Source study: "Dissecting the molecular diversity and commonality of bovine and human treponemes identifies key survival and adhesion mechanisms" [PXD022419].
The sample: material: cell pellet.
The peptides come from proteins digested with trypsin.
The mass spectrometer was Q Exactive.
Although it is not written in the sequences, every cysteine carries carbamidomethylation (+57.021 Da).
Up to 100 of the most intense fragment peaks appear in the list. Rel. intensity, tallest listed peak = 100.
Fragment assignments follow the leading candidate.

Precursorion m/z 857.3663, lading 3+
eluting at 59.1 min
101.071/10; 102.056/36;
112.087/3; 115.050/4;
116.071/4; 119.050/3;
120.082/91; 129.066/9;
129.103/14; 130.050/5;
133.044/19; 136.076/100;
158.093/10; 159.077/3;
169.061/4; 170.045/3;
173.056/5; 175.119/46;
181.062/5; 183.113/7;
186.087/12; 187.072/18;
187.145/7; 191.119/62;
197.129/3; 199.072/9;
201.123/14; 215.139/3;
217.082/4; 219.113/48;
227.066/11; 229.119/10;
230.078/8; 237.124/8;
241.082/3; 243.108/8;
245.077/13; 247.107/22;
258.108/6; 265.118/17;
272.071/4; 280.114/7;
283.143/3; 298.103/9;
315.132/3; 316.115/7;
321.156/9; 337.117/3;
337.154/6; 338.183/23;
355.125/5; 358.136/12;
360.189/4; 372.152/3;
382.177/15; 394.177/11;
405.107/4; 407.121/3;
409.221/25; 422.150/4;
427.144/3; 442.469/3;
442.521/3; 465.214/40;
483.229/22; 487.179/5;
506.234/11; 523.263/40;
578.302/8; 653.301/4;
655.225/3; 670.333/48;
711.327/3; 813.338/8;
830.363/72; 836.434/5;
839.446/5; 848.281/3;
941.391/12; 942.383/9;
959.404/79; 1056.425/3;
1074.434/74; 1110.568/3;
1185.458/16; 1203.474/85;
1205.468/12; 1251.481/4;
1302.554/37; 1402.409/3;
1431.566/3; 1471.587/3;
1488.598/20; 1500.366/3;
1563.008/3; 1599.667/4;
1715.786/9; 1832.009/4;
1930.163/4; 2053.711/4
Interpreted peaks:
136.076	imm(Y)
120.082	imm(F)
1203.474	y9
959.404	y7
1074.434	y8
830.363	y6
191.119	a2
670.333	y5
219.113	b2
175.119	y1
465.214	b4-H2O
523.263	y4
1302.554	y10
102.056	imm(E)
409.221	y3
338.183	y2
247.107	internal YT-H2O
483.229	b4
1488.598	y12
133.044	imm(C(cam))
187.072	internal EG
265.118	internal YT
1185.458	y9-H2O
382.177	b3
201.123	internal ID-CO
245.077	internal ED
941.391	y7-H2O
186.087	internal GQ
358.136	internal DGGQ
506.234	y4-NH3
227.066	internal ED-H2O
101.071	imm(Q)
158.093	y1-NH3
229.119	internal ID
942.383	y7-NH3
298.103	internal EGE-H2O
321.156	y2-NH3
813.338	y6-NH3
230.078	internal DGG
237.124	internal YT-CO
578.302	b5-H2O
243.108	internal GGQ
316.115	internal EGE
187.145	internal TI-CO
258.108	internal QE
173.056	internal DG
653.301	y5-NH3
217.082	internal ED-CO
405.107	internal DEC
422.150	internal CFN
169.061	internal EG-H2O
115.050	internal GG
1056.425	y8-H2O
112.087	imm(R-NH3)
159.077	internal EG-CO
1471.587	y12-NH3
315.132	internal GQE
215.139	internal TI
197.129	internal TI-H2O
372.152	internal GGQE
First choice: AFYTIDGGQEGEVEDECFNAYR
ID confidence: 0.99
PTMs: only the fixed ones
Elemental formula: C111H156N28O41S
Theoretical neutral mass: 2569.0703 Da
Mass error: +2.6 ppm
Bond coverage: 14 of 21
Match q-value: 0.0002
Source protein: Peptidase T (pepT, A0A0B7GVF1)
Position in protein: 200-221